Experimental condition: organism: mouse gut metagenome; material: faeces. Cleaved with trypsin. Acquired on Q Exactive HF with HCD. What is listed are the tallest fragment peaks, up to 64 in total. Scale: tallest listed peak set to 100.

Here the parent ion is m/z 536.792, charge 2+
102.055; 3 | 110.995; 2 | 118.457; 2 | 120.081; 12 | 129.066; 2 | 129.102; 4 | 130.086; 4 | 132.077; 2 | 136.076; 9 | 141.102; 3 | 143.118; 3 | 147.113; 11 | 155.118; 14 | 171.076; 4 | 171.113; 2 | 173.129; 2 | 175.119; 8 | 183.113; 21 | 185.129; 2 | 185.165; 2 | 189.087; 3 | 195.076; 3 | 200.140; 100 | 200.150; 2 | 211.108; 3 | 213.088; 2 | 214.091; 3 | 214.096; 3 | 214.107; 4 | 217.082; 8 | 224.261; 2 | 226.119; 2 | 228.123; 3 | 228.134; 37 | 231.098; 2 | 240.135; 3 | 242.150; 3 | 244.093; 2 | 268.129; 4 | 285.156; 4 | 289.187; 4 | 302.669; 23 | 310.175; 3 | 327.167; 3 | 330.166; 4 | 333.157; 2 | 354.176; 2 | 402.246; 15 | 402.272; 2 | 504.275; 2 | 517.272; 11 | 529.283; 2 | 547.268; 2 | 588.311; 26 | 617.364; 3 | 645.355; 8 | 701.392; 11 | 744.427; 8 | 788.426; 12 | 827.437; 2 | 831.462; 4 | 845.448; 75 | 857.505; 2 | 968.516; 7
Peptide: NLGSIADLNR (prob. 0.99)
Molecular formula: C44H77N15O16 | Share of listed intensity explained: 59% | Measured neutral mass: 1071.569 Da | Residues the ladder does not order: N1-L2, L8-N9
Assignments:
- a2, 200.140
- y8, 845.448
- b2, 228.134
- y5, 588.311
- y3, 402.246
- y7, 788.426
- y6, 701.392
- y4, 517.272
- y1, 175.119
- b3, 285.156
- b3-NH3, 268.129
- b2-NH3, 211.108
- internal LG-CO, 143.118
- y8-H2O, 827.437
- internal IA, 185.129
- internal LG, 171.113
- b4-H2O, 354.176